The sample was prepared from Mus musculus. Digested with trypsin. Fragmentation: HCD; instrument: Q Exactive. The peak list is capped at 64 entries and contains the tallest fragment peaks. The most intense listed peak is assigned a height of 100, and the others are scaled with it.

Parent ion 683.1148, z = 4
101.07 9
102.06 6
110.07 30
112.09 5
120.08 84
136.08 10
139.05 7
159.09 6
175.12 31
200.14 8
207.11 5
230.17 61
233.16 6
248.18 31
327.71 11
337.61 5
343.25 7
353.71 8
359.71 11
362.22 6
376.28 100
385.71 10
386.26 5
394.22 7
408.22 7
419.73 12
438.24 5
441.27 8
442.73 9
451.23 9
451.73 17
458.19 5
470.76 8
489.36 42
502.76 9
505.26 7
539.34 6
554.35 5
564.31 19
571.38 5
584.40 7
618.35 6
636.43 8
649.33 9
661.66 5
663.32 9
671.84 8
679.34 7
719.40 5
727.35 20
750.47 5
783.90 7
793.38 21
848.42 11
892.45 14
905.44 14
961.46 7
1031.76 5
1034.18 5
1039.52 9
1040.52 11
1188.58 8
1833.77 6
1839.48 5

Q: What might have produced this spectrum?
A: [+229.1629]-VNESTQNWHQLENIGNFIK[+229.1629] 99%

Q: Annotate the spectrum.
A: 376.28 -> y1 | 120.08 -> imm. F | 230.17 -> whole tag | 489.36 -> y2 | 110.07 -> imm. H | 727.35 -> b10^2 | 905.44 -> b13^2 | 848.42 -> b12^2 | 663.32 -> b9^2 | 101.07 -> imm. Q | 1188.58 -> b8 | 636.43 -> y3 | 783.90 -> b11^2 | 102.06 -> imm. E | 159.09 -> imm. W | 750.47 -> y4